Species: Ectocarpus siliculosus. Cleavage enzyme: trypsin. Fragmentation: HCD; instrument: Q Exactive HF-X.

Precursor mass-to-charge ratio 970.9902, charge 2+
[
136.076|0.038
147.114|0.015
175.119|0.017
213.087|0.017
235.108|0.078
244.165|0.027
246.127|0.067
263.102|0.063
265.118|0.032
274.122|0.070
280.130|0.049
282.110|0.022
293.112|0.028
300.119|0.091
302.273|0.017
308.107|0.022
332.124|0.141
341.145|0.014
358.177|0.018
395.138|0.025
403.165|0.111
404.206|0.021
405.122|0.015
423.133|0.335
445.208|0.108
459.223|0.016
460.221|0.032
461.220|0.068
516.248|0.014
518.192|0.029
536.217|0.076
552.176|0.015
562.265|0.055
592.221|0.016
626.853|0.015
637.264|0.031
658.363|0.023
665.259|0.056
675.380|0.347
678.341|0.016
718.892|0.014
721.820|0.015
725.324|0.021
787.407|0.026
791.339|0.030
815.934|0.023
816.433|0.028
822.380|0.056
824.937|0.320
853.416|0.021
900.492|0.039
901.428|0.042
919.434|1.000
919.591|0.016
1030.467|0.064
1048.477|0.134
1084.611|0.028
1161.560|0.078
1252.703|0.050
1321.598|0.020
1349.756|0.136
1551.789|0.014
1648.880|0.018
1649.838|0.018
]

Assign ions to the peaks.
y1 175.119; y5 658.363; y6 787.407; y7 900.492; y9 1084.611; y11 1252.703; y11^2 626.853; y12 1349.756; y12^2 675.380; y13^2 718.892; y15 1648.880; y15^2 824.937; b2 293.112; b5 592.221; y15-H2O^2 815.934; a2 265.118; PN[Deamidated]S-H2O internal 282.110; PN[Deamidated]S internal 300.119; immonium Y 136.076; y15-H2O^2 M+1 816.433

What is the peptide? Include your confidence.
- YEPN[Deamidated]SPPALALEQQINR: firm, 98%

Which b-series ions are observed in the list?
b2 and b5.

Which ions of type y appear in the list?
y1, y5, y6, y7, y9, y11, y12, y13 and y15.